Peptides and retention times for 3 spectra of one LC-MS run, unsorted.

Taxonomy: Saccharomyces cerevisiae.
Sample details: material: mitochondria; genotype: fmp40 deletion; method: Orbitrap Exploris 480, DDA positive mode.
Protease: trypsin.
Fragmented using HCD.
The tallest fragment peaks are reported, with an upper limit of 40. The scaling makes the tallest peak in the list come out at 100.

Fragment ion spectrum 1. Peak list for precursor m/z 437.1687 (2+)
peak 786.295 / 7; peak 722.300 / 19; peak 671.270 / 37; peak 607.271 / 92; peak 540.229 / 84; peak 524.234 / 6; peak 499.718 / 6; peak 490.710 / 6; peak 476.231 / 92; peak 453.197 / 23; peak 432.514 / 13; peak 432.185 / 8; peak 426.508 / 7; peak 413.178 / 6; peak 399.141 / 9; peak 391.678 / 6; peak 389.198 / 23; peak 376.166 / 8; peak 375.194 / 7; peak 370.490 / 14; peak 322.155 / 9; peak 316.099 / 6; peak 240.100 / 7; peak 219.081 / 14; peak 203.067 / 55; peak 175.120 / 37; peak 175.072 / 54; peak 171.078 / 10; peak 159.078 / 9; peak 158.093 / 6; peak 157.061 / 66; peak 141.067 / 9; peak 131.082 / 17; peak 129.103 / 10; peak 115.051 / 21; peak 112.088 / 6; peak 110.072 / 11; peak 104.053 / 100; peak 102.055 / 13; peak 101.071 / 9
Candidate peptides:
  SDMSMM[Oxidation]R | 90%
  SDMSM[Oxidation]MR | 5%
Positional isomers that this scan does not fully resolve.
Peak annotations (best match): Imm-M (104.05) | y4-CH4SO (476.23) | y5-CH4SO (607.27) | y4 (540.23) | b2 (203.07) | a2 (175.07) | y1 (175.12) | y5 (671.27) | y3-CH4SO (389.20) | y3 (453.20) | y6-CH4SO (722.30) | internal MS (219.08) | y2 (322.16) | y6 (786.30) | b3-H2O (316.10) | y1-NH3 (158.09) | Imm-R-NH3 (112.09)
Eluted at 7.7 min

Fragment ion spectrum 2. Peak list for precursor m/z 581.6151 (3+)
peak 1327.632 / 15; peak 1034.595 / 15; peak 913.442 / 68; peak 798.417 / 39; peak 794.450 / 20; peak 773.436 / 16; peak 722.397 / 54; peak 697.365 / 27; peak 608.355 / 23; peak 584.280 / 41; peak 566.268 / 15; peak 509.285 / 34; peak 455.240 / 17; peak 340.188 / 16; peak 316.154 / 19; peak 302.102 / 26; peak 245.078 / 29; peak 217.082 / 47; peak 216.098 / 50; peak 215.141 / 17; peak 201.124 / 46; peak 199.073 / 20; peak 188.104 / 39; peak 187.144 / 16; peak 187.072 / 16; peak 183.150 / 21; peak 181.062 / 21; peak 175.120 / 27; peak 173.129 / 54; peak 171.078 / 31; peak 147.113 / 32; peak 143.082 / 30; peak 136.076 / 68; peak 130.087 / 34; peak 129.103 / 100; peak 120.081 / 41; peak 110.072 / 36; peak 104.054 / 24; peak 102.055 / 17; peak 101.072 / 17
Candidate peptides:
  NTSIDADIDTIENGHK | 99%
Peak annotations: y1-H2O (129.10) | y8 (913.44) | b2 (216.10) | y5 (584.28) | a2 (188.10) | y7 (798.42) | Imm-H (110.07) | y1-NH3 (130.09) | y1 (147.11) | y6 (697.37) | internal DAD (302.10) | b2-NH3 (199.07) | internal SID (316.15) | y4 (455.24) | Imm-E (102.06) | y5-H2O (566.27) | y12 (1327.63)
Eluted at 40.5 min

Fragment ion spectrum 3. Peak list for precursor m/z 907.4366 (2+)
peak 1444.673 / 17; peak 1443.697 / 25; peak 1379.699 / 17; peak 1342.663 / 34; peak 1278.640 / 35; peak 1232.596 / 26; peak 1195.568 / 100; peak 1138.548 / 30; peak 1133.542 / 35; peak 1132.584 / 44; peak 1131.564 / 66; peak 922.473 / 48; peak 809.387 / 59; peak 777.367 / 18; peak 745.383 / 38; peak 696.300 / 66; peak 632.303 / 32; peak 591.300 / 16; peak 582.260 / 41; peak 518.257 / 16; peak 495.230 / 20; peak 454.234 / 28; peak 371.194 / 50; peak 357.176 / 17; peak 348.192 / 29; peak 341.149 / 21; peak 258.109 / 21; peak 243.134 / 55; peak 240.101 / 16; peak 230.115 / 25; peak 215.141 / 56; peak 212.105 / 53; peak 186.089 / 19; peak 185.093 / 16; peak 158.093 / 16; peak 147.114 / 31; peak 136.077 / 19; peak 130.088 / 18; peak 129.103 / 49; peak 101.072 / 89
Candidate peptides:
  LEQTFGSELLNSM[Oxidation]SNK | 99%
Peak annotations: y11 (1195.57) | Imm-Q (101.07) | y6 (696.30) | y11-CH4SO (1131.56) | y7 (809.39) | a2 (215.14) | b2 (243.13) | internal QT-H2O (212.11) | b3 (371.19) | y1-H2O (129.10) | y8 (922.47) | y5 (582.26) | y7-CH4SO (745.38) | y12-CH4SO (1278.64) | y12 (1342.66) | y6-CH4SO (632.30) | y1 (147.11) | y10 (1138.55) | y3 (348.19) | b4-H2O (454.23) | y13 (1443.70) | internal QT (230.12) | internal EQ (258.11) | y4 (495.23) | y1-NH3 (130.09) | y14-H2O²⁺ (777.37) | internal EQ-H2O (240.10) | y5-CH4SO (518.26)
Eluted at 48.9 min